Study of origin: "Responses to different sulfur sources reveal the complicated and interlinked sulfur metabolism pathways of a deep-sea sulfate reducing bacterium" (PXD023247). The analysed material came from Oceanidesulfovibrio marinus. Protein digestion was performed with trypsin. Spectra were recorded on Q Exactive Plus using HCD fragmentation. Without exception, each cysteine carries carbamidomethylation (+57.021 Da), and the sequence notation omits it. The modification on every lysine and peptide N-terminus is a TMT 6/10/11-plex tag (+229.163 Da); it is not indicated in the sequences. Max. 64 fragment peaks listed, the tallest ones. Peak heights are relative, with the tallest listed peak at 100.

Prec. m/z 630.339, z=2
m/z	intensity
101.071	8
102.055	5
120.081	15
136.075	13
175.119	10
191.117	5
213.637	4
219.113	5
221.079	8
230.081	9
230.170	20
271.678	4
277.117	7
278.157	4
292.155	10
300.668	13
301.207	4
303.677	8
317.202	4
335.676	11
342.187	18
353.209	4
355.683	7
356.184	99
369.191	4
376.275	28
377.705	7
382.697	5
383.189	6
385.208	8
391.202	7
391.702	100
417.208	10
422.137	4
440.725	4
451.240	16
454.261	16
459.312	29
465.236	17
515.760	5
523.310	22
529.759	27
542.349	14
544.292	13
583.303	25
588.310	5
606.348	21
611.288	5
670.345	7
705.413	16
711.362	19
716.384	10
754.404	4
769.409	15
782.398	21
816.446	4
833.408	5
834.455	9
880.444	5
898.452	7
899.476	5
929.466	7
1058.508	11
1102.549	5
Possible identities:
1) AQDVQQWR (confidence 90%)
Chemical formula: C52[13C]4H87N16[15N]O16; Calculated mass: 1258.6621 Da; Matched intensity: 8%; Neutral mass: 1258.663 Da
Annotated peaks: 101.07 is Q immonium, 175.12 is y1, 230.17 is cleaved tag, 301.21 is b1, 544.29 is b3, 716.38 is y5, 899.48 is b6
Looks chimeric with: SHEQAFEYM(ox)M(ox)K [z=3] - 376.28 is y1, 454.26 is b2, 523.31 is y2, 583.30 is b3, 670.35 is y3, 711.36 is b4, 782.40 is b5, 833.41 is y4, 929.47 is b6, 1058.51 is b7